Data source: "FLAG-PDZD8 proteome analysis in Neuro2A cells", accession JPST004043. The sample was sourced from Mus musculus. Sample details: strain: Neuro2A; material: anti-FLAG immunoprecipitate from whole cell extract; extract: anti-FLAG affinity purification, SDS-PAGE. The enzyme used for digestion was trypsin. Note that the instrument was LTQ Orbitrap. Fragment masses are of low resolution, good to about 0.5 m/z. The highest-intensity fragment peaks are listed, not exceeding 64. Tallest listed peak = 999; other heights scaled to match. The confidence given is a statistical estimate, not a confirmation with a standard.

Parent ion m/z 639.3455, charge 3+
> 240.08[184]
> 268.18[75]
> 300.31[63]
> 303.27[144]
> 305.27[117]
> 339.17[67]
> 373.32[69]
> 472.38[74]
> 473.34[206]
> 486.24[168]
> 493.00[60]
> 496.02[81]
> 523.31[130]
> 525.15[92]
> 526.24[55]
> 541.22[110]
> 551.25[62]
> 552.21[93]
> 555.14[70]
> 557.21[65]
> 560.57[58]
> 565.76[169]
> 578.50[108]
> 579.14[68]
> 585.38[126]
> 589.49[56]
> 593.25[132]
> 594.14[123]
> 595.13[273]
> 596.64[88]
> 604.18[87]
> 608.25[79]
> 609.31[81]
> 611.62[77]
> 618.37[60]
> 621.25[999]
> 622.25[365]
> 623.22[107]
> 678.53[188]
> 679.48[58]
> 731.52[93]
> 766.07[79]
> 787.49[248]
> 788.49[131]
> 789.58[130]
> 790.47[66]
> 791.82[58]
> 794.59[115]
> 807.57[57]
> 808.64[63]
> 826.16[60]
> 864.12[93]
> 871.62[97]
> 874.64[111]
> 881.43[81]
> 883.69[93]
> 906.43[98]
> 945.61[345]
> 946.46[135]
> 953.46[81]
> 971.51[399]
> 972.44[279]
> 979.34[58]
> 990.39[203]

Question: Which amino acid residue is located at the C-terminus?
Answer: Arginine, written R.

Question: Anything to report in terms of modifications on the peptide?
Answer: Yes, the following: carbamidomethylation on the N-terminus.

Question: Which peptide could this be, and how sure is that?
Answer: (cam)-PLAKDLLHPSPEEEKR (probable)

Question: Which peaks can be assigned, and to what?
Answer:
b2	268.18
y2	303.27
b3	339.17
b8++	473.34
y8++	486.24
y10++	611.62
b12++ or b6-NH3	678.53
y6	787.49
y6 M+1	788.49
b14++	807.57
b7	808.64
b15++	871.62
y15++	881.43
b8	945.61
b8 M+1	946.46
y8	971.51
y8 M+1	972.44

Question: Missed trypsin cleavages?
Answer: No cut occurred after K4 and K15, so the count is 2.